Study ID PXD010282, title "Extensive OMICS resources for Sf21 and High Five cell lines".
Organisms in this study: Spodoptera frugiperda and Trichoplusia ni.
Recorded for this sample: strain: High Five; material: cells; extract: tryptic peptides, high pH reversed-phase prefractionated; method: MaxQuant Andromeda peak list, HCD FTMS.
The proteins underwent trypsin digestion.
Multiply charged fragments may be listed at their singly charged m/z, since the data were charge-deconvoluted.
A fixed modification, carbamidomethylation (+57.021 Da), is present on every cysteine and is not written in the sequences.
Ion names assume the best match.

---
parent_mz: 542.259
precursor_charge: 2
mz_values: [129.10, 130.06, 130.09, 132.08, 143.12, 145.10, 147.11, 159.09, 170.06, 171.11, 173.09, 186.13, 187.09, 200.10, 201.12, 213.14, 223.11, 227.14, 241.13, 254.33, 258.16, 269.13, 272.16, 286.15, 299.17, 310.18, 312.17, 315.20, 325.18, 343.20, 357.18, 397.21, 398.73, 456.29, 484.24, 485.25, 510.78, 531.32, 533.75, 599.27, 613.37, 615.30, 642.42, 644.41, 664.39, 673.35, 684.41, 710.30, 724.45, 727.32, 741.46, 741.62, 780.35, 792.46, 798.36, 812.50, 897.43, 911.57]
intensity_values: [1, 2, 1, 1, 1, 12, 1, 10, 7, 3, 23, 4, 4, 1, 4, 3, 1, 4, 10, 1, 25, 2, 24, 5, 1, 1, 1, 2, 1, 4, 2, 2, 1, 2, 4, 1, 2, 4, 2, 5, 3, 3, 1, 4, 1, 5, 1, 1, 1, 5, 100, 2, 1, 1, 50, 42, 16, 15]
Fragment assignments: {"147.11": "y1", "310.18": "y2", "397.21": "y3", "484.24": "y4", "599.27": "y5", "727.32": "y6", "798.36": "y7", "897.43": "y8", "286.15": "b2", "485.25": "b4", "129.10": "y1-H2O", "130.09": "y1-NH3", "710.30": "y6-NH3", "780.35": "y7-H2O", "258.16": "a2", "533.75": "prec-NH3²⁺", "299.17": "internal VAQ", "159.09": "immonium W"}
Peptide: WVAQDSSYK (confident)
PTMs: none
Formula: C49H70N12O16
Monoisotopic mass: 1082.5033 Da
Share of listed intensity explained: 30%
Bond coverage: 8 of 8
Measured neutral mass: 1082.503 Da
Order not fixed by the main ion series: none